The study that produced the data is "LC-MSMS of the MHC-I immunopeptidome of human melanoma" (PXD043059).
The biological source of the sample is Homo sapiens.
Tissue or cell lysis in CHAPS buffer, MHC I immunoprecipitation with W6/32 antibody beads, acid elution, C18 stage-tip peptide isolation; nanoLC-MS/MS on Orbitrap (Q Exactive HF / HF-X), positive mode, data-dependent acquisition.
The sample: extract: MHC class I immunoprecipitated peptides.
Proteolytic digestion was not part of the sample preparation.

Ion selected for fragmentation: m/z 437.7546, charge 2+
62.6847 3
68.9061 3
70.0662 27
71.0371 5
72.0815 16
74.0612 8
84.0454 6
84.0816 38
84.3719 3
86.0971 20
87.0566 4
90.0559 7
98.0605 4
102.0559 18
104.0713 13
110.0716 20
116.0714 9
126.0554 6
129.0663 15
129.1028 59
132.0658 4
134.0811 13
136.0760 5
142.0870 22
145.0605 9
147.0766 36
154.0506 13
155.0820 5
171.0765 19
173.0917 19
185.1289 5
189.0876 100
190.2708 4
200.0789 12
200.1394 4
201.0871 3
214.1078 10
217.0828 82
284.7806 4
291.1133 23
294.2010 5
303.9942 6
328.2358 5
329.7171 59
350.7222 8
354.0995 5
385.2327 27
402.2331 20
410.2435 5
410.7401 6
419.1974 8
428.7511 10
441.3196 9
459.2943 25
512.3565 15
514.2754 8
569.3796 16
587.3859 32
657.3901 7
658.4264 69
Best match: SEAKKLAGA
Assignment confidence: high, 99%
Modified residues: none; Calculated monoisotopic mass: 873.4920 Da; Mass error: +3.0 ppm; Explained intensity: 59%; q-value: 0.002; Residues whose order the peaks leave open: S1-E2, K5-L6
Peak identities:
imm E-H2O	84.0454
imm K-NH3	84.0816
imm L/I	86.0971
y1	90.0559
imm E	102.0559
y2-H2O	129.0663
y2	147.0766
int. EA-CO	173.0917
int. LA	185.1289
a2	189.0876
int. AK	200.1394
int. EA	201.0871
b2	217.0828
y6(2+)	294.2010
int. AKK	328.2358
y7(2+)	329.7171
y8-H2O(2+)	385.2327
precursor-H2O(2+)	428.7511
int. AKKL	441.3196
y5	459.2943
y6	587.3859
b6	657.3901
y7	658.4264